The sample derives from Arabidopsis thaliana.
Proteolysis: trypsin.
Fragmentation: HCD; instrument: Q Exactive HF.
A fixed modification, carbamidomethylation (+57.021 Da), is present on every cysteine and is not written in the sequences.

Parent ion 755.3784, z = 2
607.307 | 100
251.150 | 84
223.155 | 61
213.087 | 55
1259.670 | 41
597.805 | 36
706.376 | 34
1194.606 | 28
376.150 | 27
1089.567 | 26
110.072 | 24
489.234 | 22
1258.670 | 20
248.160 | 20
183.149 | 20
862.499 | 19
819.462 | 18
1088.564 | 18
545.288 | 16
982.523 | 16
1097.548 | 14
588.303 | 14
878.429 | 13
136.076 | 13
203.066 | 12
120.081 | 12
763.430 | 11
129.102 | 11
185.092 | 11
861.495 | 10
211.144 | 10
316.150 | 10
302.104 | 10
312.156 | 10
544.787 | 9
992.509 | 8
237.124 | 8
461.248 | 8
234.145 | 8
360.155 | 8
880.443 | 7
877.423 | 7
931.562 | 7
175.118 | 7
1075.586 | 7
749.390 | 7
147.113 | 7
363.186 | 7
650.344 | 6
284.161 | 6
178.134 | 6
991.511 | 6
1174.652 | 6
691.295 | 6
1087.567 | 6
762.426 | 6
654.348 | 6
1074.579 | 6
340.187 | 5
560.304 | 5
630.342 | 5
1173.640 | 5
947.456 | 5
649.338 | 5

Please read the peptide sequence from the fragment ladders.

With m/z 755.3784 and charge 2+, the precursor has a neutral mass of 1508.742 Da.

Take water plus a proton (19.018) as the start and read the y series from the C-terminus:
y1 147.113: +128.095 = K
y2 248.160: +101.047 = T
y3 363.186: +115.026 = D
y5 607.307: +244.121 = maybe F + P, or L/I + M; order not shown
y6 706.376: +99.069 = V
y7 819.462: +113.086 = L/I
y8 982.523: +163.061 = Y
y9 1097.548: +115.025 = D
y10 1194.606: +97.058 = P
Remaining mass between the last y ion and MH+: 315.14 = an unassigned stretch

Here is the b series, read from the N-terminus and starting from a proton (1.007):
b2 203.066: +202.059 = maybe A + M, or D + S; order not shown
b3 316.150: +113.084 = L/I
b 691.295: +375.145 = an unassigned stretch

From these steps alone: [202.059 Da]LPDYLV[244.121 Da]DTK. I and L are not distinguished.

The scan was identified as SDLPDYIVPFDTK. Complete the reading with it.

Gap 202.059 -> SD (202.059)
Gap 244.121 -> PF (244.121)
Total: 1508.740 Da calculated, 1508.742 Da from the precursor.

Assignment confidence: 0.99
Peak identities:
607.31,y(5)
597.81,y(10)++
706.38,y(6)
1194.61,y(10)
376.15,int PDY
489.23,int LPDY
248.16,y(2)
819.46,y(7)
982.52,y(8)
1097.55,y(9)
588.30,int PDYIV
136.08,Y immonium
203.07,b(2)
120.08,F immonium
129.10,y(1)-H2O
316.15,b(3)
360.16,int PFD
147.11,y(1)
363.19,y(3)
691.30,b(6)
654.35,y(11)++